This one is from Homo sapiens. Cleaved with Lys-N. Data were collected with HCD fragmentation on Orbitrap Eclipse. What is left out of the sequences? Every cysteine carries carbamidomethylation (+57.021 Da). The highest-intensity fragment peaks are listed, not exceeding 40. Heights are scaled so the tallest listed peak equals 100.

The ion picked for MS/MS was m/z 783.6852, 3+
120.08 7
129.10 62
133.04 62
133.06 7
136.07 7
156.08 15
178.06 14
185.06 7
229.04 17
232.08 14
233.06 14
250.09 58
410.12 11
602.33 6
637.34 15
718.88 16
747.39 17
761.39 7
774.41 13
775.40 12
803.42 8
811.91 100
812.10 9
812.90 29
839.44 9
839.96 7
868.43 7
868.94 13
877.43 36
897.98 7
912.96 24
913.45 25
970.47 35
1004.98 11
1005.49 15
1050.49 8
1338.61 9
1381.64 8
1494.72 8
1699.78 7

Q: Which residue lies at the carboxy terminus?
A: It is alanine (A).

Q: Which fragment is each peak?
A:
250.09 → y(2) +CA
410.12 → y(3) +C
602.33 → b(5)
774.41 → b(7) +AT
637.34 → b(11)++
718.88 → b(12)++ +Y
747.39 → b(13)++ +G
811.91 → b(14)++ +E
877.43 → b(15)++ +M
912.96 → b(16)++ +A
970.47 → b(17)++ +D
1050.49 → b(18)++ +C
232.08 → y(2)-H2O
803.42 → b(14)-NH3++
868.43 → b(15)-H2O++
868.94 → b(15)-NH3++
133.04 → imm. C(cam)
136.07 → imm. Y

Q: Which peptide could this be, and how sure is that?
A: KLCTVATLRETYGEMADCCA (confidence 99%)

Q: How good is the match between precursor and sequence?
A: The deviation from the calculated m/z of 783.6829 is +2.9 ppm.

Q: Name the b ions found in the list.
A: b5, b7, b11, b12, b13, b14, b15, b16, b17 and b18.